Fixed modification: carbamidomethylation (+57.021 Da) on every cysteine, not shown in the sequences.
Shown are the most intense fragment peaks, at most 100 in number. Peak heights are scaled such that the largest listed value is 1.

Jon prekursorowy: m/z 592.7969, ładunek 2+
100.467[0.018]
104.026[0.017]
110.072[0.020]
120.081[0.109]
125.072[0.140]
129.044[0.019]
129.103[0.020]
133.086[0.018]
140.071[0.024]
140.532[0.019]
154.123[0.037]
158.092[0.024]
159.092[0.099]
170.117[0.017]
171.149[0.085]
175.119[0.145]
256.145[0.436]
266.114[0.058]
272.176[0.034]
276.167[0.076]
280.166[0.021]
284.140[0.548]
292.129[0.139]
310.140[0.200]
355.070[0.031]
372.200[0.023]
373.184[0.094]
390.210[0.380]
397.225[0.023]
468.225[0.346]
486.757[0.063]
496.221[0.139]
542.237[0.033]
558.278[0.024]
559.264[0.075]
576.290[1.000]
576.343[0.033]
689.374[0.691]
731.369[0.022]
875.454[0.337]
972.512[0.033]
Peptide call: (-17.03)-QTPWLWNTR
How sure: 0.99
Alternatives: none
Molecular formula: C56H77N15O14
Theoretical neutral mass: 1183.5774 Da
Share of listed intensity explained: 86%
Bonds covered: 7 of 8
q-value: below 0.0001
Protein match: Ceramide synthase 6 (Cers6, Q8C172)
Organism: Mus musculus
Precursor neutral mass: 1183.579 Da
Order not shown by the fragments: Q1-T2
Fragment ions: 576.290 -> y4; 689.374 -> y5; 284.140 -> internal-PW; 256.145 -> internal-PW-CO; 390.210 -> y3; 468.225 -> a4; 875.454 -> y6; 310.140 -> b3; 175.119 -> y1; 496.221 -> b4; 292.129 -> b3-H2O; 159.092 -> W immonium; 373.184 -> y3-NH3; 276.167 -> y2; 559.264 -> y4-NH3; 486.757 -> y7 2+; 972.512 -> y7; 158.092 -> y1-NH3; 558.278 -> y4-H2O; 397.225 -> internal-PWL; 372.200 -> y3-H2O

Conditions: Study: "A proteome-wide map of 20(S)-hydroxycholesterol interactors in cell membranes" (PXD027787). Source organism: Mus musculus. Cleavage enzyme: trypsin. MS/MS fragmentation: HCD.